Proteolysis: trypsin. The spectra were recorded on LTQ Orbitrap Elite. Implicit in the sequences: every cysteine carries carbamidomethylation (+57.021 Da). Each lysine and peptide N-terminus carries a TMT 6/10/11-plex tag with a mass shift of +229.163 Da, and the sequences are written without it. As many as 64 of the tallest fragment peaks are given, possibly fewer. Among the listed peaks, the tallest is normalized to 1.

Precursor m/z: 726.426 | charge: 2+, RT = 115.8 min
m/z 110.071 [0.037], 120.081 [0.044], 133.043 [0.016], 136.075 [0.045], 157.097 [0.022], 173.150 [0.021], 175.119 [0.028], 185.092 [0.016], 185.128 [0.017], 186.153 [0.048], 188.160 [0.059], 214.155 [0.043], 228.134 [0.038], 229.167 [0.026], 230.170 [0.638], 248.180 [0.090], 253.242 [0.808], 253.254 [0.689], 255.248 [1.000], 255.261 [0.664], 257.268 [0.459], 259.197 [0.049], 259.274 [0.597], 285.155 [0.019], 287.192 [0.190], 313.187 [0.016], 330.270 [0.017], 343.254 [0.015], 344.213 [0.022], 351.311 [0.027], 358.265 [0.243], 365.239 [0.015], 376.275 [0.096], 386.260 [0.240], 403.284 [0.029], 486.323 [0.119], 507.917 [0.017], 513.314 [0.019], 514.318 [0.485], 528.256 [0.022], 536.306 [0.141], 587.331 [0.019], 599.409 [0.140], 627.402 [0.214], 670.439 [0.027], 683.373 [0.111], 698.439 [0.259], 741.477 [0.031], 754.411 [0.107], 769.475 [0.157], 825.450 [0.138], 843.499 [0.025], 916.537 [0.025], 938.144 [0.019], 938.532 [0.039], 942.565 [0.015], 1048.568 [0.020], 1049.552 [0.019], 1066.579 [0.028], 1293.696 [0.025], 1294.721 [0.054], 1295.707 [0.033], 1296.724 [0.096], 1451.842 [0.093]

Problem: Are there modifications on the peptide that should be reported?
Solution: None.

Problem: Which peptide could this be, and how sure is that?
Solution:
* GVQIAAFCK (99%)

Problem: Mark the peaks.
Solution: 230.170 (intact tag); 514.318 (b3); 698.439 (b5); 358.265 (a2); 386.260 (b2); 627.402 (b4); 287.192 (b1); 769.475 (b6); 536.306 (y2); 599.409 (a4); 825.450 (y5); 486.323 (a3); 683.373 (y3); 754.411 (y4); 376.275 (y1); 1451.842 (precursor); 259.197 (a1); 120.081 (imm F); 938.532 (y6); 741.477 (a6); 916.537 (b7); 313.187 (int(QIA)); 133.043 (imm C(cam))